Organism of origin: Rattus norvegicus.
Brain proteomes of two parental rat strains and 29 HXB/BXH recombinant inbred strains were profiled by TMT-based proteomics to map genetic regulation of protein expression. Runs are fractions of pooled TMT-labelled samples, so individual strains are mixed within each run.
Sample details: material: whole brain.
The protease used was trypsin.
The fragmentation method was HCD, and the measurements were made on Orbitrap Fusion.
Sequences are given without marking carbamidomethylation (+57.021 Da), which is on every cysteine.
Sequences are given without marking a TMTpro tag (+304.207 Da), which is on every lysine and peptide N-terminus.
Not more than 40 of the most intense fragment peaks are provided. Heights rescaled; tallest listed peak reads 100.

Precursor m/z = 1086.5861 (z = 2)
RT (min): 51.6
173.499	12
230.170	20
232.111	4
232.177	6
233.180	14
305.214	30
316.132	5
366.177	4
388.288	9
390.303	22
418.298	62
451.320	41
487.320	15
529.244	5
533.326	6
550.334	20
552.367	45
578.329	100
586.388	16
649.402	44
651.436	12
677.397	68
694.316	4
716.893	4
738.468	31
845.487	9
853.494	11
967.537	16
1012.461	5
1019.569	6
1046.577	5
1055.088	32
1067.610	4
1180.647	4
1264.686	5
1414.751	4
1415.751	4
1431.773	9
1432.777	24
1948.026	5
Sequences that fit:
* LCVPAM[Oxidation]NVNDSVTK 0.99
Monoisotopic mass: 2171.1576 Da
Precursor mass error: +0.0 ppm
Share of listed intensity explained: 72%
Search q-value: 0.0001
Precursor neutral mass: 2171.158 Da
Ions assigned: 305.214: whole tag, 316.132: internal-PAM[Oxidation], 390.303: a1, 418.298: b1, 451.320: y1, 529.244: internal-PAM[Oxidation]NV, 550.334: a2, 552.367: y2, 578.329: b2, 649.402: a3, 651.436: y3, 677.397: b3, 738.468: y4, 845.487: b5, 853.494: y5, 967.537: y6, 1180.647: y8, 1431.773: y11-CH4SO